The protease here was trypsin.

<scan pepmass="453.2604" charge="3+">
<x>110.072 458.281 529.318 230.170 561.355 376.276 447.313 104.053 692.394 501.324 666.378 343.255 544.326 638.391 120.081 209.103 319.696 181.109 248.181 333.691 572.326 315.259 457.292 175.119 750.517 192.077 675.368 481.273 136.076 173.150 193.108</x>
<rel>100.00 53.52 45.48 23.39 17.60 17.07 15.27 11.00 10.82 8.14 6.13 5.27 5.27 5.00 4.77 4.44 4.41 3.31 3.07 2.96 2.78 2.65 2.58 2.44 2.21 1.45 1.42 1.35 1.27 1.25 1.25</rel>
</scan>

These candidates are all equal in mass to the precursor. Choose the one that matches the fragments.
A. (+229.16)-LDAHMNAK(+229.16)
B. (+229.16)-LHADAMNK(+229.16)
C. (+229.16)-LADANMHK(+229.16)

(+229.16)-LDAHMNAK(+229.16), labeled A. Matches (b and y ions) = 9 for A, 5 for B and 3 for C.

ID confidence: almost certain
Peaks accounted for:
| m/z | ion |
|---|---|
| 104.05 | immonium M |
| 110.07 | immonium H |
| 181.11 | int(AH-CO) |
| 209.10 | int(AH) |
| 230.17 | intact tag |
| 315.26 | a1 |
| 333.69 | b4++ |
| 343.26 | b1 |
| 376.28 | y1 |
| 447.31 | y2 |
| 458.28 | b2 |
| 501.32 | a3 |
| 529.32 | b3 |
| 544.33 | y3-NH3 |
| 561.36 | y3 |
| 666.38 | b4 |
| 675.37 | y4-NH3 |
| 692.39 | y4 |